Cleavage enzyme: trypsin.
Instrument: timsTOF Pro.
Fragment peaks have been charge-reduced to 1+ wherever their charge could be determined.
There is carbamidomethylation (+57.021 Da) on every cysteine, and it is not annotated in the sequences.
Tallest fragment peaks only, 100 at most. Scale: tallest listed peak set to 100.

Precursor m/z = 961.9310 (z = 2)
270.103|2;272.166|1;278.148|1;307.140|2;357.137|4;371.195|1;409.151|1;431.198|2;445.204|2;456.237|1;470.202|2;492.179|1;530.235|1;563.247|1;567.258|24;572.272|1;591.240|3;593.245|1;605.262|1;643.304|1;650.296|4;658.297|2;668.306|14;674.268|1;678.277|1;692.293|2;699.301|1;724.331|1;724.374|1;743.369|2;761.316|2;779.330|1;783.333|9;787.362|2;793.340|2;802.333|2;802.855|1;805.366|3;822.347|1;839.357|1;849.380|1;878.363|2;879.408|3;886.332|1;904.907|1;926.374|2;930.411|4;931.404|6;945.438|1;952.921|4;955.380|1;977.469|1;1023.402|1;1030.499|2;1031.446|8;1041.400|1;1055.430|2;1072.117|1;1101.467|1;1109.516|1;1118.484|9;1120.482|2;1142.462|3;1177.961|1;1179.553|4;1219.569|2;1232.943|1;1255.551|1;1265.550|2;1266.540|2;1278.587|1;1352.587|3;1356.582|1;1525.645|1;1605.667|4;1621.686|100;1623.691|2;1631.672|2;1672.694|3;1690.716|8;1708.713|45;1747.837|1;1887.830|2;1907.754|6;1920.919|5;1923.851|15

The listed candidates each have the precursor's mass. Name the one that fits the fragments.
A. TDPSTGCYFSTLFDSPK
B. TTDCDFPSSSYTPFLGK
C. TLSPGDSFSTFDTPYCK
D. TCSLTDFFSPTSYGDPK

Answer: C (TLSPGDSFSTFDTPYCK). b and y ions matched: 1 for A, 0 for B, 17 for C and 2 for D.

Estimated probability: 0.99
Fragment assignments: y14+ at 1621.686, y15+ at 1708.713, y4+ at 567.258, y5+ at 668.306, y9+ at 1118.484, y6+ at 783.333, y8+ at 1031.446, y15-H2O+ at 1690.716, y5-H2O+ at 650.296, y7+ at 930.411, parent-H2O++ at 952.921, y11+ at 1352.587, PGDSFS internal at 591.240, b8+ at 805.366, y14-H2O++ at 802.333, y3+ at 470.202, y2+ at 307.140, b8-H2O+ at 787.362, b7+ at 658.297, y10+ at 1265.550, b12+ at 1255.551, b5+ at 456.237, b13+ at 1356.582, y9-NH3+ at 1101.467